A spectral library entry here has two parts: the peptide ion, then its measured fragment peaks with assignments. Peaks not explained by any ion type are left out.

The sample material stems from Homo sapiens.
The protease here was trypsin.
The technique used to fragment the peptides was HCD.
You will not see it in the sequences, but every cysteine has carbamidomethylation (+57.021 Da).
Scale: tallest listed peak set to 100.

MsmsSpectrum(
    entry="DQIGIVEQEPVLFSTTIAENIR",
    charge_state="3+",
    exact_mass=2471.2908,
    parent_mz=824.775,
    peaks=[(120.081, 48, "immonium F"), (169.134, 25, "internal-PV-CO"), (175.120, 20, "y1"), (197.129, 20, "internal-PV"), (226.083, 8, "b2-H2O"), (227.067, 13, "b2-NH3"), (229.119, 9, "internal-VE"), (233.166, 11, "internal-LF-CO"), (240.099, 11, "internal-EQ-H2O"), (244.094, 100, "b2"), (258.109, 16, "internal-EQ"), (261.161, 7, "internal-LF"), (288.204, 7, "y2"), (310.214, 12, "internal-PVL"), (357.178, 23, "b3"), (397.173, 14, "b4-NH3"), (402.247, 20, "y3"), (414.200, 39, "b4"), (486.221, 9, "internal-VEQE"), (499.289, 11, "a5"), (510.259, 9, "b5-NH3"), (527.284, 27, "b5"), (531.291, 32, "y4"), (602.328, 82, "y5"), (626.353, 13, "b6"), (715.412, 48, "y6"), (816.460, 38, "y7"), (917.508, 24, "y8"), (1004.540, 39, "y9"), (1012.499, 16, "b9"), (1151.609, 25, "y10"), (1208.620, 7, "b11"), (1264.695, 9, "y11"), (1460.812, 7, "y13")]
)
P(correct): 99%